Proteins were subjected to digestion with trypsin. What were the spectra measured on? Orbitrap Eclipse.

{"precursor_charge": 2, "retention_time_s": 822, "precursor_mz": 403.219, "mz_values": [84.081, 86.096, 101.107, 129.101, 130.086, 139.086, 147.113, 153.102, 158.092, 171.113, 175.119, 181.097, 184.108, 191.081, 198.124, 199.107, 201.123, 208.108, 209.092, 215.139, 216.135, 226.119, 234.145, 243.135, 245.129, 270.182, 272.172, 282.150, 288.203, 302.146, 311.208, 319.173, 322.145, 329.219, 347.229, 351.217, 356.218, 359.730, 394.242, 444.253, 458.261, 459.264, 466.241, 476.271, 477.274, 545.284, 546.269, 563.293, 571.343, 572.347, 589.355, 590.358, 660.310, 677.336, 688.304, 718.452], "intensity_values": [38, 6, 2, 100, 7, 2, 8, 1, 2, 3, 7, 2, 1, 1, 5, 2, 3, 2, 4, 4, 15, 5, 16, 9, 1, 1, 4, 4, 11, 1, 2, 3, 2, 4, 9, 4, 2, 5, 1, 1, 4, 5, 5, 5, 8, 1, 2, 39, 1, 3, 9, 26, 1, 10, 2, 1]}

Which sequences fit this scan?
KNPFSGR
Certainty: near certain

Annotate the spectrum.
84.081 imm(K-NH3); 101.107 a1; 158.092 y1-NH3; 175.119 y1; 226.119 b2-NH3; 282.150 y5²⁺; 302.146 y3-NH3; 319.173 y3; 466.241 y4; 545.284 y5-H2O; 546.269 y5-NH3; 563.293 y5; 660.310 y6-NH3; 677.336 y6

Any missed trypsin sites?
Uncut after K1; total 1.

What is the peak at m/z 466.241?
The ion y4 gives the peak at m/z 466.241; it corresponds to the last 4 residues (FSGR), charge 1+.